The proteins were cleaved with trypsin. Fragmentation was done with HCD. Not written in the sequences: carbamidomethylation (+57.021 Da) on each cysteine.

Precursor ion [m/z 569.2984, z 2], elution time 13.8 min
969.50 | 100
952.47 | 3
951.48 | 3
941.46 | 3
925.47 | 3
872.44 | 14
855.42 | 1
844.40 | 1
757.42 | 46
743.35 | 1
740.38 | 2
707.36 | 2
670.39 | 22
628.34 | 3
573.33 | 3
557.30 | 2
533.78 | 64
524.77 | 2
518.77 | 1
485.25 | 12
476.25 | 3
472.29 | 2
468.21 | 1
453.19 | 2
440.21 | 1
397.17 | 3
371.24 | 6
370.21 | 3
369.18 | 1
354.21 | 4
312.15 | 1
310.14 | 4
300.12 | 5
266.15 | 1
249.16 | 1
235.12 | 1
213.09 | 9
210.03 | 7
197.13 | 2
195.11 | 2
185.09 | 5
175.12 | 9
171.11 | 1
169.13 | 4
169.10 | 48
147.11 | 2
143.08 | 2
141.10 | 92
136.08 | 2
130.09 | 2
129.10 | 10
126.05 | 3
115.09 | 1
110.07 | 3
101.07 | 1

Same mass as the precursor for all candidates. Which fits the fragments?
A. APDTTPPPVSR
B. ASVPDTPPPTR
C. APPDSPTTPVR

C, APPDSPTTPVR. Counting the matched b and y ions gives 5 for A, 2 for B and 13 for C.

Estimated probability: 0.99
Matched peaks: 141.10 a(2), 169.10 b(2), 169.13 internal PV-CO, 175.12 y(1), 185.09 internal SP, 195.11 internal PP, 197.13 internal PV, 213.09 internal PD, 266.15 b(3), 300.12 internal PDS, 310.14 internal PPD, 354.21 y(3)-NH3, 370.21 y(7)-H2O++, 371.24 y(3), 397.17 internal PPDS, 440.21 a(5), 468.21 b(5), 472.29 y(4), 476.25 y(9)-H2O++, 485.25 y(9)++, 524.77 y(10)-H2O++, 533.78 y(10)++, 573.33 y(5), 670.39 y(6), 757.42 y(7), 855.42 y(8)-NH3, 872.44 y(8), 951.48 y(9)-H2O, 952.47 y(9)-NH3, 969.50 y(9)